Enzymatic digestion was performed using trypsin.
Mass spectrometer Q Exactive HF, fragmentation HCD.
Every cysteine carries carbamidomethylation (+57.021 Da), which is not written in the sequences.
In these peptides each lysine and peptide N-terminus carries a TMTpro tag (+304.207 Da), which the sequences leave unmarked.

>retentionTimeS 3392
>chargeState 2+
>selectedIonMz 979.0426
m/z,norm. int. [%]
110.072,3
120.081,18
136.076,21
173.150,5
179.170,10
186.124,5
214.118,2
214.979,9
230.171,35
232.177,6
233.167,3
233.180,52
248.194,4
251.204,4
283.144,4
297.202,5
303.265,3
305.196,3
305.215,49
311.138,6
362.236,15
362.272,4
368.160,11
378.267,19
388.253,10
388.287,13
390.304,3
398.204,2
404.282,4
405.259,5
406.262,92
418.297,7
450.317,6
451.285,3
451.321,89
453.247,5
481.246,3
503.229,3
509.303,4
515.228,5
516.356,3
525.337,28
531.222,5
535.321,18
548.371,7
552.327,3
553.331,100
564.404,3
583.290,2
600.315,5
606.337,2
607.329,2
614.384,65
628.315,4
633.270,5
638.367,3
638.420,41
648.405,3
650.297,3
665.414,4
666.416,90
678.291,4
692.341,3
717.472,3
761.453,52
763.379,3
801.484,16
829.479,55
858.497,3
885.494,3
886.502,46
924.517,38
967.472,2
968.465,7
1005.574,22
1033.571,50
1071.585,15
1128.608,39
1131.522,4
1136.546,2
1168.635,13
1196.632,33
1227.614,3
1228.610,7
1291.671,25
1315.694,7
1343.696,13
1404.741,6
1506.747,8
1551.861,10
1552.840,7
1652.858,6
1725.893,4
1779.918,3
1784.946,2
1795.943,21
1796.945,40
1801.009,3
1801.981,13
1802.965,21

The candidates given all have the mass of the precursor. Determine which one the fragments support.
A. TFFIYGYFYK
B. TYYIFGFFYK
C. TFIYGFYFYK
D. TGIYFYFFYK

Answer: C

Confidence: firm
Ions assigned: 120.081 is imm F, 136.076 is imm Y, 283.144 is int(FY-CO), 305.215 is intact tag, 311.138 is int(FY), 368.160 is int(YGF), 378.267 is a1, 406.262 is b1, 451.321 is y1, 481.246 is int(FIYG), 515.228 is int(GFYF), 525.337 is a2, 531.222 is int(YGFY), 535.321 is b2-H2O, 553.331 is b2, 614.384 is y2, 638.420 is a3, 648.405 is b3-H2O, 666.416 is b3, 761.453 is y3, 801.484 is a4, 829.479 is b4, 886.502 is b5, 924.517 is y4, 1005.574 is a6, 1033.571 is b6, 1071.585 is y5, 1128.608 is y6, 1168.635 is a7, 1196.632 is b7, 1291.671 is y7, 1343.696 is b8